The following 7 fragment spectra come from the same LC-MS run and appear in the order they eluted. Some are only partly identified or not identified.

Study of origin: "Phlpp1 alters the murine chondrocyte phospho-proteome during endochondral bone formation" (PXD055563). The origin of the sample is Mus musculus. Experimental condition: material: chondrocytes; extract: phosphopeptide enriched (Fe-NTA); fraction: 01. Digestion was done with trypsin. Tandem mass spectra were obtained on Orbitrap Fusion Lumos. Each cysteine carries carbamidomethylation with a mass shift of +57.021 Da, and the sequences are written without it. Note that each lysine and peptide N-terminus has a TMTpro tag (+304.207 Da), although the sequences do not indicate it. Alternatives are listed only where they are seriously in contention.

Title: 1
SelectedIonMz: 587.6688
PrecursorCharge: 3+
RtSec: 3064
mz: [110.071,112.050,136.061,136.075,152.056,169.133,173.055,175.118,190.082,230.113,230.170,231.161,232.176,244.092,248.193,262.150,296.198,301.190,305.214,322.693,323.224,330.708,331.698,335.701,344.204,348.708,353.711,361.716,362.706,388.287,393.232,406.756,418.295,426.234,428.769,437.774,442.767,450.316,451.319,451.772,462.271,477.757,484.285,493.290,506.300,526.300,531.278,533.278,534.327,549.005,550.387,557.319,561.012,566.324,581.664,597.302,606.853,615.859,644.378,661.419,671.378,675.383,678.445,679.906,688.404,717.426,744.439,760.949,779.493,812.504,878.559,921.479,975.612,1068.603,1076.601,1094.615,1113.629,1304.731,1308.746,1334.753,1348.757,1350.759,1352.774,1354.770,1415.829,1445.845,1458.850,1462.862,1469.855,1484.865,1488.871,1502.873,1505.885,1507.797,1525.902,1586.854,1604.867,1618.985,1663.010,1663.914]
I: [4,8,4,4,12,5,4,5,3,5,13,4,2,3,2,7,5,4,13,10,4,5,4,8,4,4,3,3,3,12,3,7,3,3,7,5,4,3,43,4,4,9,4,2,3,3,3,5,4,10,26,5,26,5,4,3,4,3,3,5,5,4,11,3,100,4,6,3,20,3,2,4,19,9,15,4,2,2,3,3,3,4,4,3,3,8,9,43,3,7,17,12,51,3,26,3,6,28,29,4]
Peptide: RGTS[+79.9663]PVTQVK (50%); or RGT[+79.9663]SPVTQVK (45%)
Protein: Transcription factor SOX-6 (Sox6, P40645)
Fragment ions for the first candidate: 231.161 = b1++ | 301.190 = b3-H2O++ | 305.214 = whole tag | 393.232 = b5-H3PO4++ | 426.234 = int PVTQ | 442.767 = b6-H3PO4++ | 451.319 = y1+ | 493.290 = b7-H3PO4++ | 533.278 = b7-H2O++ | 550.387 = y2+ | 557.319 = b8-H3PO4++ | 581.664 = parent-H2O+++ | 597.302 = b8-H2O++ | 606.853 = b9-H3PO4++ | 661.419 = y3-NH3+ | 678.445 = y3+ | 688.404 = b4-H3PO4+ | 779.493 = y4+ | 878.559 = y5+ | 975.612 = y6+ | 1113.629 = b8-H3PO4+

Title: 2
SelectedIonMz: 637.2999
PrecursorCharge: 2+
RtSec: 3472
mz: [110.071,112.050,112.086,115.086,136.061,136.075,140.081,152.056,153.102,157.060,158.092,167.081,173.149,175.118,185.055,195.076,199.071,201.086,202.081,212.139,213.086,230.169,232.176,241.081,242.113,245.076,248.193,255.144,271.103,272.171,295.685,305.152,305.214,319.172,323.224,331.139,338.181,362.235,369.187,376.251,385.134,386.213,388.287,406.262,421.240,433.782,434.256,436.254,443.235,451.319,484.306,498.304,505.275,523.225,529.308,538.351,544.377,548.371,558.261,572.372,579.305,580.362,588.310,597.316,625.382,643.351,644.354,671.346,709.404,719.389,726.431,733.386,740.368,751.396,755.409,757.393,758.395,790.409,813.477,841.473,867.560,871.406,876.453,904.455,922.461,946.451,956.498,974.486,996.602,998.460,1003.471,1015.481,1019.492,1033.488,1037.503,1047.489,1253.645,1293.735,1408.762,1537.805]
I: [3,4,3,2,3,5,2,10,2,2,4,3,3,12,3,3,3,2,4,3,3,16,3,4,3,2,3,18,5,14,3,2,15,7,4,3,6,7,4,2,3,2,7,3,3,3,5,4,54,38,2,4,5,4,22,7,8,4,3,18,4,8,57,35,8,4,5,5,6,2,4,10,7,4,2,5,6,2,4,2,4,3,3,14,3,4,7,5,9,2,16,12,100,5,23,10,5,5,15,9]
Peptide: MS[+79.9663]LDGNPR (99%)
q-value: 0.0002
Protein: SPATS2-like protein (Spats2l, Q91WJ7)
Fragment ions: 112.086 = immonium R-NH3 | 158.092 = y1-NH3+ | 175.118 = y1+ | 255.144 = y2-NH3+ | 272.171 = y2+ | 305.214 = whole tag | 369.187 = y3-NH3+ | 386.213 = y3+ | 436.254 = b1+ | 443.235 = y4+ | 505.275 = b2-H3PO4+ | 558.261 = y5+ | 588.310 = parent-H3PO4++ | 671.346 = y6+ | 733.386 = b4-H3PO4+ | 740.368 = y7-H3PO4+ | 790.409 = b5-H3PO4+ | 904.455 = b6-H3PO4+

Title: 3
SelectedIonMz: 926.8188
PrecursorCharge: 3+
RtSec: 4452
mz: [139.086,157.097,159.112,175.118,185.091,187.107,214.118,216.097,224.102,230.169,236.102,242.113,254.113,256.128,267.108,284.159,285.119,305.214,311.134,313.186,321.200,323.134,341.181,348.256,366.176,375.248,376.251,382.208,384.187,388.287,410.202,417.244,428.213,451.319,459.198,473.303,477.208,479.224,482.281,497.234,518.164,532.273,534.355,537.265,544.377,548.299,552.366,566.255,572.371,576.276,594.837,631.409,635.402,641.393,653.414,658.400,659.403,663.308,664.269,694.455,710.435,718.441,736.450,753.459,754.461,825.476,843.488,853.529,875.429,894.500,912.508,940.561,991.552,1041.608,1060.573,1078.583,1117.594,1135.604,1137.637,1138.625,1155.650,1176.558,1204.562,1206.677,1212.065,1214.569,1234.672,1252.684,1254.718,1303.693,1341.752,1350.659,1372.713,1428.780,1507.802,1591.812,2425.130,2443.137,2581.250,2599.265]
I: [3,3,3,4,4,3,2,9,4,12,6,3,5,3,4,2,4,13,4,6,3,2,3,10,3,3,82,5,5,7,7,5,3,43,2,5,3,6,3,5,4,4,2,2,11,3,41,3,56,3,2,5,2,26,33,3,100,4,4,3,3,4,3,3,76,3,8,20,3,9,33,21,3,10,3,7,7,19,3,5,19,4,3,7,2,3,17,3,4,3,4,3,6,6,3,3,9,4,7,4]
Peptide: APVSPSS[+79.9663]PSGVSSVNTSVTTTK (95%)
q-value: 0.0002
Protein: Golgin subfamily A member 5 (Golga5, Q9QYE6)
Fragment ions: 157.097 = int GV | 159.112 = int VS-CO | 185.091 = int SP | 187.107 = int VS | 214.118 = int VN | 216.097 = int NT | 224.102 = int PSG-H2O | 242.113 = int PSG | 284.159 = int PVS | 305.214 = whole tag | 341.181 = int PSGV | 348.256 = a1+ | 376.251 = b1+ | 428.213 = int PSGVS | 451.319 = y1+ | 473.303 = b2+ | 534.355 = y2-H2O+ | 544.377 = a3+ | 552.366 = y2+ | 572.371 = b3+ | 631.409 = a4+ | 635.402 = y3-H2O+ | 641.393 = b4-H2O+ | 653.414 = y3+ | 659.403 = b4+ | 736.450 = y4-H2O+ | 754.461 = y4+ | 825.476 = b6-H2O+ | 843.488 = b6+ | 853.529 = y5+ | 912.508 = b7-H3PO4+ | 940.561 = y6+ | 1041.608 = y7+ | 1137.637 = y8-H2O+ | 1138.625 = y8-NH3+ | 1155.650 = y8+ | 1176.558 = b9-H2O+ | 1252.684 = b11-H3PO4+ | 1254.718 = y9+ | 1341.752 = y10+ | 1350.659 = b11+ | 1428.780 = y11+

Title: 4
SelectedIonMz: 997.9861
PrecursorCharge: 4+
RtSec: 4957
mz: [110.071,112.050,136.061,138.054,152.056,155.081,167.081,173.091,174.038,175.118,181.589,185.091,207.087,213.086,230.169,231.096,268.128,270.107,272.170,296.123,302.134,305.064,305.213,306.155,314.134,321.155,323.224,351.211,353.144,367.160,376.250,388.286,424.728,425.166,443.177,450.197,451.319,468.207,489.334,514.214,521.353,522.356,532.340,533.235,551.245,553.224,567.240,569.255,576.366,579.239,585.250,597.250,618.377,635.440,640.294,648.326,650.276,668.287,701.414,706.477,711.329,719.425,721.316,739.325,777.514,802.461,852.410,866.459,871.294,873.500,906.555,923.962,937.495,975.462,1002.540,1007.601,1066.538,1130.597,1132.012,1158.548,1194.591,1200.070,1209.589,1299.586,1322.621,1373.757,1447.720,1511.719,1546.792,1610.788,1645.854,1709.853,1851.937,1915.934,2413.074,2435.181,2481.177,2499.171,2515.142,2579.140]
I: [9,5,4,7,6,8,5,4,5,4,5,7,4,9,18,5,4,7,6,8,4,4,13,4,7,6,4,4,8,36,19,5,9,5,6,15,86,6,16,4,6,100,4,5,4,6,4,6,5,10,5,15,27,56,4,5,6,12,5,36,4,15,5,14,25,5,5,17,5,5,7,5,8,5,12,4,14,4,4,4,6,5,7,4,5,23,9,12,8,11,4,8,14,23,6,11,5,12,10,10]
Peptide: ALETM[+15.9949]AEQTTDVVHS[+79.9663]PSTDTTPGPDTEAALAK (80%); or ALETM[+15.9949]AEQTTDVVHSPS[+79.9663]TDTTPGPDTEAALAK (10%)
Protein: Microtubule-associated protein 4 (Map4, P27546)
Fragment ions for the first candidate: 110.071 = immonium H | 155.081 = int PG | 167.081 = int PS-H2O | 185.091 = int PS | 213.086 = int PD | 231.096 = int ET | 270.107 = int GPD | 296.123 = int PDT-H2O | 302.134 = int TEA | 305.064 = int HS[+79.9663] | 305.213 = whole tag | 314.134 = int PDT | 367.160 = int PGPD | 376.250 = b1+ | 443.177 = int PDTE | 451.319 = y1+ | 468.207 = int PGPDT | 489.334 = b2+ | 514.214 = int PDTEA | 522.356 = y2+ | 585.250 = int PDTEAA | 597.250 = int PGPDTE | 618.377 = b3+ | 635.440 = y3+ | 701.414 = b4-H2O+ | 706.477 = y4+ | 719.425 = b4+ | 777.514 = y5+ | 802.461 = b5-CH4SO+ | 866.459 = b5+ | 873.500 = b6-CH4SO+ | 906.555 = y6+ | 923.962 = b14++ | 937.495 = b6+ | 1002.540 = b7-CH4SO+ | 1007.601 = y7+ | 1066.538 = b7+ | 1130.597 = b8-CH4SO+ | 1158.548 = b19-H3PO4++ | 1194.591 = b8+ | 1299.586 = b21-H2O++ | 1373.757 = y11+ | 1447.720 = b11-CH4SO+ | 1511.719 = b11+ | 1546.792 = b12-CH4SO+ | 1610.788 = b12+ | 1645.854 = b13-CH4SO+ | 1709.853 = b13+ | 1915.934 = b15-H3PO4+

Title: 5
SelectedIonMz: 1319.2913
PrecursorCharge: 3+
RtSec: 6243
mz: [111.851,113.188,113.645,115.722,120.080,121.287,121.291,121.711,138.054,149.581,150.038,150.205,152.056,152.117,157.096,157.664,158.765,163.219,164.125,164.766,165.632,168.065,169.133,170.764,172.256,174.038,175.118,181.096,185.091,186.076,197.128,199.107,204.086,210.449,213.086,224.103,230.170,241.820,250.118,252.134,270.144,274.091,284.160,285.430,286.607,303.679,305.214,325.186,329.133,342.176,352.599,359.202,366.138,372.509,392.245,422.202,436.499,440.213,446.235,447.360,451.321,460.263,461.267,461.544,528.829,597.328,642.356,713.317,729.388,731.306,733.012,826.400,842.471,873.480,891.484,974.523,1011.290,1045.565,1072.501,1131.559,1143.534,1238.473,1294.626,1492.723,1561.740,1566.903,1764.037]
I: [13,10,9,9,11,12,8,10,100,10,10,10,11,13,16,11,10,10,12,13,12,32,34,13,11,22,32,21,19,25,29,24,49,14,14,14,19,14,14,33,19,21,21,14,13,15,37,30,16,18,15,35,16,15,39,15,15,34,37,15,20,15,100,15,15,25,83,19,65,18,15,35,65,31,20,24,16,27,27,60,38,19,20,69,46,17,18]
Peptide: SS[+79.9663]PGLYT[+79.9663]APVQDSLQPTAVSPTYSSDISPVSPSR (50%); or SS[+79.9663]PGLYTAPVQDSLQPTAVS[+79.9663]PTYSSDISPVSPSR (30%)
Protein: Synaptopodin (Synpo, Q8CC35)
Fragment ions for the first candidate: 175.118 = y1+ | 252.134 = int PTA-H2O | 270.144 = int PTA | 284.160 = int VSP | 305.214 = whole tag | 325.186 = int PVQ | 342.176 = y3-NH3+ | 359.202 = y3+ | 392.245 = b1+ | 440.213 = int PVQD | 446.235 = y4+ | 461.267 = b2-H3PO4+ | 642.356 = y6+ | 713.317 = b4+ | 729.388 = y7+ | 826.400 = b5+ | 842.471 = y8+ | 891.484 = b6-H3PO4+ | 1072.501 = b7-H3PO4+ | 1131.559 = y11+ | 1143.534 = b8-H3PO4+ | 1294.626 = y12+ | 1492.723 = y14+ | 1561.740 = y15-H2O+

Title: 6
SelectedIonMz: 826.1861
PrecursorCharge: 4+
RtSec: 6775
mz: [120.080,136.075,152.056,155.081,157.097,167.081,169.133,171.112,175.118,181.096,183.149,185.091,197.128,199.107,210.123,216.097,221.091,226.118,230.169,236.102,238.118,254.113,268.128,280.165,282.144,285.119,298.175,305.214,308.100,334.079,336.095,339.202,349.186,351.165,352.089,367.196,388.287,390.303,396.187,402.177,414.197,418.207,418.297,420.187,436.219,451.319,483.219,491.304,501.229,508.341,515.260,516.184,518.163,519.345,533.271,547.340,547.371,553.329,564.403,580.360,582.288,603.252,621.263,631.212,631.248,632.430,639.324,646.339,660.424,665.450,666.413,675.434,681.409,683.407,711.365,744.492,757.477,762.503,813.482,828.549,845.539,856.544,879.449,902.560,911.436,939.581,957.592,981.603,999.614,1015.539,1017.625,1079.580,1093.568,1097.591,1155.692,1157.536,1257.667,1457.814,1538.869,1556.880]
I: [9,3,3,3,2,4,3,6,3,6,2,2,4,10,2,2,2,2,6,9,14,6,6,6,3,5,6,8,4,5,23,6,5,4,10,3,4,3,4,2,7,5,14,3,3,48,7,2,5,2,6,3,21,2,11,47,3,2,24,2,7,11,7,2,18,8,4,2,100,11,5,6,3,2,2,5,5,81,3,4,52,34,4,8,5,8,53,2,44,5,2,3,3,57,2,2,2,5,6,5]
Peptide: IEIPVTPTSQSVPSS[+79.9663]PSIPGT[+79.9663]PTLK (65%); or IEIPVTPTSQSVPS[+79.9663]SPSIPGT[+79.9663]PTLK (15%); or IEIPVTPTSQSVPSSPS[+79.9663]IPGT[+79.9663]PTLK (15%)
Protein: mRNA (2'-O-methyladenosine-N(6)-)-methyltransferase (Pcif1, P59114)
Fragment ions for the first candidate: 155.081 = int PG | 157.097 = int PS-CO | 167.081 = int PS-H2O | 169.133 = int PV-CO | 171.112 = int TP-CO | 181.096 = int TP-H2O | 185.091 = int PS | 197.128 = int PV | 199.107 = int TP | 216.097 = int SQ | 280.165 = int PVT-H2O | 298.175 = int PVT | 305.214 = whole tag | 334.079 = int PSS[+79.9663]-H2O | 336.095 = int PGT[+79.9663] | 352.089 = int PSS[+79.9663] | 390.303 = a1+ | 414.197 = int PTSQ | 418.297 = b1+ | 451.319 = y1+ | 501.229 = int PTSQS | 519.345 = a2+ | 547.340 = b2+ | 547.371 = y2-NH3+ | 564.403 = y2+ | 632.430 = a3+ | 660.424 = b3+ | 665.450 = y3+ | 744.492 = y4-H2O+ | 757.477 = b4+ | 762.503 = y4+ | 828.549 = a5+ | 845.539 = y5-H3PO4+ | 856.544 = b5+ | 902.560 = y6-H3PO4+ | 939.581 = b6-H2O+ | 957.592 = b6+ | 999.614 = y7-H3PO4+ | 1079.580 = y7-H2O+ | 1097.591 = y7+ | 1155.692 = b8+ | 1457.814 = b11+ | 1538.869 = b12-H2O+ | 1556.880 = b12+

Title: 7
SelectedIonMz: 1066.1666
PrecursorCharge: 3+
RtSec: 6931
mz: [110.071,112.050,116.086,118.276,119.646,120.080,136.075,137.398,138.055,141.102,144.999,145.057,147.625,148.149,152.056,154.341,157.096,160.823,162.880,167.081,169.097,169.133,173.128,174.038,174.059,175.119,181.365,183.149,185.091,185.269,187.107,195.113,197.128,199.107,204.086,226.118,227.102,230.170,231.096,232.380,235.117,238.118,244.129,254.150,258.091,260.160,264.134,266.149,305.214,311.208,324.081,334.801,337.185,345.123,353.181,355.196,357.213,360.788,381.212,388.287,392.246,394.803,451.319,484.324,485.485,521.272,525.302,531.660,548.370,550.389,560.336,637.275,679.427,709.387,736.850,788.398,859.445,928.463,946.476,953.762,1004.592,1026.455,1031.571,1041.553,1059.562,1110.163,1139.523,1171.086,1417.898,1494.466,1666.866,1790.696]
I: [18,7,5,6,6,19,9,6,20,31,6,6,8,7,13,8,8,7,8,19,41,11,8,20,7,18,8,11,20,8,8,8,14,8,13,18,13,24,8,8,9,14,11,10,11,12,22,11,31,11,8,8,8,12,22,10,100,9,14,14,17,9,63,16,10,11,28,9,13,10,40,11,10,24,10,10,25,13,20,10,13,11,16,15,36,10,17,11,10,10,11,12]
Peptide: SVS[+79.9663]PSDSLPCSLAGSPTPS[+79.9663]PVPSPAPAGL (40%); or SVS[+79.9663]PSDSLPCSLAGS[+79.9663]PTPSPVPSPAPAGL (20%); or SVS[+79.9663]PSDSLPCSLAGSPT[+79.9663]PSPVPSPAPAGL (15%)
Fragment ions for the first candidate: 226.118 = int PAG | 260.160 = y3+ | 266.149 = int PAP | 305.214 = whole tag | 337.185 = int PAPA | 345.123 = int PCS | 353.181 = int PSPA | 357.213 = y4+ | 381.212 = int PVPS | 392.246 = b1+ | 521.272 = int PSPAPA | 525.302 = y6+ | 560.336 = b3-H3PO4+ | 709.387 = y8+ | 859.445 = b6-H3PO4+ | 946.476 = b7-H3PO4+ | 1059.562 = b8-H3PO4+ | 1139.523 = b8-H2O+